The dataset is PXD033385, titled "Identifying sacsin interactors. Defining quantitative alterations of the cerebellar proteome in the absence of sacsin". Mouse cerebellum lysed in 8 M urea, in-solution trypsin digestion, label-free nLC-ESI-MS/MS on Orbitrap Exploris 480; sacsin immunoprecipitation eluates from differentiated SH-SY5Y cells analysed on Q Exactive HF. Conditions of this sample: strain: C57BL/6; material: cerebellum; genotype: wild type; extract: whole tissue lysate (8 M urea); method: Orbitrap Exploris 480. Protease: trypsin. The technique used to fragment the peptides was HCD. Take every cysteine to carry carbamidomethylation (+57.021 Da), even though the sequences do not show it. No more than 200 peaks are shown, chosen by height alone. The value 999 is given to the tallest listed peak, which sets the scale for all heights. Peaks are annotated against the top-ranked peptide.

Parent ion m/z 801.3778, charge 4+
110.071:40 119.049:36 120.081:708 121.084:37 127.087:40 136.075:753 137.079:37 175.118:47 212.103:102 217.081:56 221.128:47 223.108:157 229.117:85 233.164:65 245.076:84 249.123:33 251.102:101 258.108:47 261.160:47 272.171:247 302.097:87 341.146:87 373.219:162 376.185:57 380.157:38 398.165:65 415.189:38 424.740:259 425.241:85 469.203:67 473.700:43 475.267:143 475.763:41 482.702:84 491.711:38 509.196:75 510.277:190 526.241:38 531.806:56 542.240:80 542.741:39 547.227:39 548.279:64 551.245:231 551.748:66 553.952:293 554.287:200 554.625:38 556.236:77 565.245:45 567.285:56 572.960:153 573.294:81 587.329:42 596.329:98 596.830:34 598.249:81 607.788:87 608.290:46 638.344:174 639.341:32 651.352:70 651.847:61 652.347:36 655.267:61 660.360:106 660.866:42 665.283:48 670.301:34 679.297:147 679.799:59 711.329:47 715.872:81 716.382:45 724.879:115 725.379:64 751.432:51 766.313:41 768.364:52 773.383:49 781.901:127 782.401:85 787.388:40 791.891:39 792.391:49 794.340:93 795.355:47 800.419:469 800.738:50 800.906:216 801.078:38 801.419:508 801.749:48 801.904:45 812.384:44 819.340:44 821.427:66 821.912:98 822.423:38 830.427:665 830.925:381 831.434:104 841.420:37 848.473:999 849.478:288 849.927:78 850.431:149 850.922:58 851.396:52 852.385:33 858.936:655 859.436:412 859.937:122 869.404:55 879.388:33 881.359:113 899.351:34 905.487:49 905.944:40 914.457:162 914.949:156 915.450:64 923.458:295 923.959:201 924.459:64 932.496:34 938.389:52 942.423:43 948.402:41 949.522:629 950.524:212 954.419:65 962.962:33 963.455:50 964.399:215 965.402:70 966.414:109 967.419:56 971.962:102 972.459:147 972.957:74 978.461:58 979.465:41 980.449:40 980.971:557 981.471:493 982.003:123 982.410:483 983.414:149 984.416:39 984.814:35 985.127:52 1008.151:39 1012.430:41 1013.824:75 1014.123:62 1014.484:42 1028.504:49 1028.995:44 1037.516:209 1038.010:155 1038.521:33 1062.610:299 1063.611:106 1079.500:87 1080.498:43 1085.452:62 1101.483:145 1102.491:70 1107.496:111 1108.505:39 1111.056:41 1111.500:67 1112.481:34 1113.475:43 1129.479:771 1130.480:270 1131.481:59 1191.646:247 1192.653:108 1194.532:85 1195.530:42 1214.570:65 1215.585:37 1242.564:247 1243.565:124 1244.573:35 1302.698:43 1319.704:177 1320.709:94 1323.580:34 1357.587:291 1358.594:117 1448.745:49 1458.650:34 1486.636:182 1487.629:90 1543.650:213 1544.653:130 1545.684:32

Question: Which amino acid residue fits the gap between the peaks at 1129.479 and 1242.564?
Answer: Taking the difference yields 113.085, in agreement with leucine or isoleucine (L/I), residue mass 113.084.

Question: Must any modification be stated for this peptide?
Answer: None to report.

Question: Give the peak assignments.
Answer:
| m/z | ion |
|---|---|
| 175.118 | y1+ |
| 272.171 | y2+ |
| 373.219 | y3+ |
| 510.277 | y4+ |
| 638.344 | y5+ |
| 848.473 | y7+ |
| 424.740 | y7++ |
| 949.522 | y8+ |
| 475.267 | y8++ |
| 1062.610 | y9+ |
| 531.806 | y9++ |
| 1191.646 | y10+ |
| 596.329 | y10++ |
| 1319.704 | y11+ |
| 660.360 | y11++ |
| 1448.745 | y12+ |
| 724.879 | y12++ |
| 781.901 | y13++ |
| 830.427 | y14++ |
| 553.952 | y14+++ |
| 858.936 | y15++ |
| 572.960 | y15+++ |
| 923.458 | y16++ |
| 980.971 | y17++ |
| 1037.516 | y18++ |
| 1111.056 | y19++ |
| 984.814 | y25+++ |
| 1013.824 | y26+++ |
| 251.102 | b2+ |
| 665.283 | b5+ |
| 794.340 | b6+ |
| 881.359 | b7+ |
| 982.410 | b8+ |
| 491.711 | b8++ |
| 1129.479 | b9+ |
| 565.245 | b9++ |
| 1242.564 | b10+ |
| 1357.587 | b11+ |
| 679.297 | b11++ |
| 1486.636 | b12+ |
| 1543.650 | b13+ |
| 932.496 | y8-NH3+ |
| 587.329 | y10-H2O++ |
| 651.352 | y11-H2O++ |
| 715.872 | y12-H2O++ |
| 773.383 | y13-NH3++ |
| 821.427 | y14-H2O++ |
| 821.912 | y14-NH3++ |
| 849.927 | y15-H2O++ |
| 850.431 | y15-NH3++ |
| 914.457 | y16-H2O++ |
| 971.962 | y17-H2O++ |
| 972.459 | y17-NH3++ |
| 1028.504 | y18-H2O++ |
| 964.399 | b8-H2O+ |
| 482.702 | b8-H2O++ |
| 556.236 | b9-H2O++ |
| 670.301 | b11-H2O++ |
| 223.108 | a2+ |
| 954.419 | a8+ |
| 1101.483 | a9+ |
| 1214.570 | a10+ |
| 212.103 | internal PN |
| 217.081 | internal SE |
| 221.128 | internal TF-CO |
| 229.117 | internal LD |
| 233.164 | internal FL-CO |
| 245.076 | internal DE |
| 249.123 | internal TF |
| 258.108 | internal EQ |
| 261.160 | internal FL |
| 302.097 | internal DEG |
| 341.146 | internal PNE |
| 376.185 | internal FLD |
| 398.165 | internal EGPN |
| 469.203 | internal PNEQ |
| 598.249 | internal PNEQE |
| 711.329 | internal PNEQEI |
| 110.071 | Imm-H |
| 120.081 | Imm-F |
| 136.075 | Imm-Y |
| 121.084 | Imm-F iso1 |
| 137.079 | Imm-Y iso1 |
| 425.241 | y7++ iso1 |
| 554.287 | y14+++ iso1 |
| 554.625 | y14+++ iso2 |
| 573.294 | y15+++ iso1 |
| 596.830 | y10++ iso1 |
| 651.847 | y11-H2O++ iso1 |
| 652.347 | y11-H2O++ iso2 |
| 660.866 | y11++ iso1 |
| 679.799 | b11++ iso1 |
| 725.379 | y12++ iso1 |
| 782.401 | y13++ iso1 |
| 830.925 | y14++ iso1 |
| 831.434 | y14++ iso2 |
| 849.478 | y7+ iso1 |
| 859.436 | y15++ iso1 |
| 859.937 | y15++ iso2 |
| 923.959 | y16++ iso1 |
| 924.459 | y16++ iso2 |
| 950.524 | y8+ iso1 |
| 965.402 | b8-H2O+ iso1 |
| 972.957 | y17-NH3++ iso1 |
| 981.471 | y17++ iso1 |
| 983.414 | b8+ iso1 |
| 984.416 | b8+ iso2 |
| 1038.010 | y18++ iso1 |
| 1038.521 | y18++ iso2 |
| 1063.611 | y9+ iso1 |
| 1102.491 | a9+ iso1 |
| 1130.480 | b9+ iso1 |
| 1131.481 | b9+ iso2 |
| 1192.653 | y10+ iso1 |
| 1243.565 | b10+ iso1 |
| 1244.573 | b10+ iso2 |
| 1320.709 | y11+ iso1 |
| 1358.594 | b11+ iso1 |
| 1487.629 | b12+ iso1 |
| 1544.653 | b13+ iso1 |

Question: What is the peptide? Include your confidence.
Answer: YSEERESTFLDEGPNEQEITPLQHTPR (very high)

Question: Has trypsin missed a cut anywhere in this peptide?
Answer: 1 found, after R5.

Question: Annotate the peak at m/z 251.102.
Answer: The ion observed at m/z 251.102 is b2+. It represents the first 2 residues (YS), charge 1+.

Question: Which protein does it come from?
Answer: Microtubule-associated protein 1A (Map1a, Q9QYR6, Mus musculus), residues 1693 to 1719.

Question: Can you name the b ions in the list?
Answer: b2, b5, b6, b7, b8, b9, b10, b11, b12 and b13.